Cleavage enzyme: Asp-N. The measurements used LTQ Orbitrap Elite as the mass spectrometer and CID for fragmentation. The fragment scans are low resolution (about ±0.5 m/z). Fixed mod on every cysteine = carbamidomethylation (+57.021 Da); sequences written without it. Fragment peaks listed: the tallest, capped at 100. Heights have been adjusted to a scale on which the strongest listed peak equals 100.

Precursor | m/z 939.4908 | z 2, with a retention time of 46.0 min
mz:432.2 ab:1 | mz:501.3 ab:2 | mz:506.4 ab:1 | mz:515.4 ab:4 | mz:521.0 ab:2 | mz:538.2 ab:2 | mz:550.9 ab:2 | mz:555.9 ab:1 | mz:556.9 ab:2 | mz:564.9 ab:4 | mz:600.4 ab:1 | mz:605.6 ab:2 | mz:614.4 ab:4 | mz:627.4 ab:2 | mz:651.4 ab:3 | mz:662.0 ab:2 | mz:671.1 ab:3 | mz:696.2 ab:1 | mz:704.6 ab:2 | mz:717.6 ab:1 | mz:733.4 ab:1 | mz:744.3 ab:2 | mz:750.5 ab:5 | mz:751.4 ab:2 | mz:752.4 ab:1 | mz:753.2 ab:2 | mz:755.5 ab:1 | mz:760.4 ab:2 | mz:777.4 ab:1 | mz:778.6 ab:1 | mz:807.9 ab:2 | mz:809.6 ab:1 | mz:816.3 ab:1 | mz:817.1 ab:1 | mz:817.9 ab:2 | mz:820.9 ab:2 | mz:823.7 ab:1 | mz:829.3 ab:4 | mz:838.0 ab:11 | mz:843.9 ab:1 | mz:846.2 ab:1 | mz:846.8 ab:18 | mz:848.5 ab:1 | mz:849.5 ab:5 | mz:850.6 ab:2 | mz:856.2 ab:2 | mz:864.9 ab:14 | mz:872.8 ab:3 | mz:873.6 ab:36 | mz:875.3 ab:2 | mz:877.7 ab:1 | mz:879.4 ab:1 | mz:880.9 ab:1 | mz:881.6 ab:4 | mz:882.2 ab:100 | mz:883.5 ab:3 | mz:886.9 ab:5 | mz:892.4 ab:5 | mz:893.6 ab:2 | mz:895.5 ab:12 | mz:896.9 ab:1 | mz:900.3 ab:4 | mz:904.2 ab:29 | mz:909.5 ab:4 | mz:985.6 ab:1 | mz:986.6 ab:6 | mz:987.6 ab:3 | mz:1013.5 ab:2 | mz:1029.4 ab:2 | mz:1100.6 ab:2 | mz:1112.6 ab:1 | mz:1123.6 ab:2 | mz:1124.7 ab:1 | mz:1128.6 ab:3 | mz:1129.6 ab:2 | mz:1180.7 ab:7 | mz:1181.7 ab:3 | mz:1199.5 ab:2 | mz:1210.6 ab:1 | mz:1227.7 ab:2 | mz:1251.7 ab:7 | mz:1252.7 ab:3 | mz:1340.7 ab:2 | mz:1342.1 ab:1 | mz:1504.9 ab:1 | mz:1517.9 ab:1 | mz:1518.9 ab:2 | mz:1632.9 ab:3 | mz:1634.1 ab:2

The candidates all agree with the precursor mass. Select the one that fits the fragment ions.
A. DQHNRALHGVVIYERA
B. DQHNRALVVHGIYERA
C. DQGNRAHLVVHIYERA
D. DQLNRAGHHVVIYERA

D, sequence DQLNRAGHHVVIYERA. Looking at matched b and y ions, we get 18 for A, 12 for B, 14 for C and 26 for D.

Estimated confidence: 99%
Labelled peaks:
882.2	y15++
895.5	b15++
1251.7	y11+
1180.7	y10+
986.6	y8+
750.5	y6+
892.4	b8+
849.5	y7+
1252.7	y11+ isotope
1632.9	b14+
1181.7	y10+ isotope
651.4	y5+
987.6	y8+ isotope
1128.6	b10+
1123.6	y9+
538.2	y4+
850.6	y7+ isotope
1634.1	b14+ isotope
704.6	y12++
1227.7	b11+
627.4	b5+
893.6	b8+ isotope
1129.6	b10+ isotope
751.4	y6+ isotope
1124.7	y9+ isotope